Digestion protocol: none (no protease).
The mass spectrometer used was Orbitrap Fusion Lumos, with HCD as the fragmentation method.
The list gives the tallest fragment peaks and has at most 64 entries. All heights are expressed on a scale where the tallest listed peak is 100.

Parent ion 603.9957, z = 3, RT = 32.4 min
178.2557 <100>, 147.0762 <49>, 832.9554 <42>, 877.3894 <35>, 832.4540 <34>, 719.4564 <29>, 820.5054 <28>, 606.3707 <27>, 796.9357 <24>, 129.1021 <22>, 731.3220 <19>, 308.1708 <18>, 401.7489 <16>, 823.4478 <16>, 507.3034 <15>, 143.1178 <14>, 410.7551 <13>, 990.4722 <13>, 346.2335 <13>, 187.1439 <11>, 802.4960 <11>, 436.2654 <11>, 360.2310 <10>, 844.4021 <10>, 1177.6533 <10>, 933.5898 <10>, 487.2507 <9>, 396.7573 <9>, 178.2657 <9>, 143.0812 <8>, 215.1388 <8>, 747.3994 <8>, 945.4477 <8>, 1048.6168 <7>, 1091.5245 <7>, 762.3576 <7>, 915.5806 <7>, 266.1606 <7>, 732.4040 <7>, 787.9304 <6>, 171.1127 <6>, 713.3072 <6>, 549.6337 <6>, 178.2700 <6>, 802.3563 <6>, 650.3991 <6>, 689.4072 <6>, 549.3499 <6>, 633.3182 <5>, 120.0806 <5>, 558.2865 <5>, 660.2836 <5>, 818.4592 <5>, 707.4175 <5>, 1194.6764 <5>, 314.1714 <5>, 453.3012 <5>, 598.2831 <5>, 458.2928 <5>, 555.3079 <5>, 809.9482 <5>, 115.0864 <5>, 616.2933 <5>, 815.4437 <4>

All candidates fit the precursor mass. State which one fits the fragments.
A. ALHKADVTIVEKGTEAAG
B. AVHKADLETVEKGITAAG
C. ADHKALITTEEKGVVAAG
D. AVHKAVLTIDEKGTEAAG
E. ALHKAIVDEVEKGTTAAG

Answer: D, AVHKAVLTIDEKGTEAAG. The counts of b and y ions that match are 8 for A, 7 for B, 4 for C, 20 for D and 3 for E.

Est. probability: 99%
Peak identities: internal AA-CO = 115.0864, internal AA = 143.0812, a2+ = 143.1178, y2+ = 147.0762, b2+ = 171.1127, internal LT-CO = 187.1439, internal LT = 215.1388, internal HK = 266.1606, b3+ = 308.1708, b7++ = 360.2310, b8-H2O++ = 401.7489, b8++ = 410.7551, b4+ = 436.2654, b9-H2O++ = 458.2928, b5+ = 507.3034, b6+ = 606.3707, y7-NH3+ = 616.2933, y7+ = 633.3182, b7+ = 719.4564, y8+ = 762.3576, b15-H2O++ = 787.9304, b15++ = 796.9357, b8-H2O+ = 802.4960, b8+ = 820.5054, b16-H2O++ = 823.4478, b16++ = 832.4540, b16++ isotope = 832.9554, y9+ = 877.3894, b9-H2O+ = 915.5806, b9+ = 933.5898, y10+ = 990.4722, b10+ = 1048.6168, y11+ = 1091.5245, b11+ = 1177.6533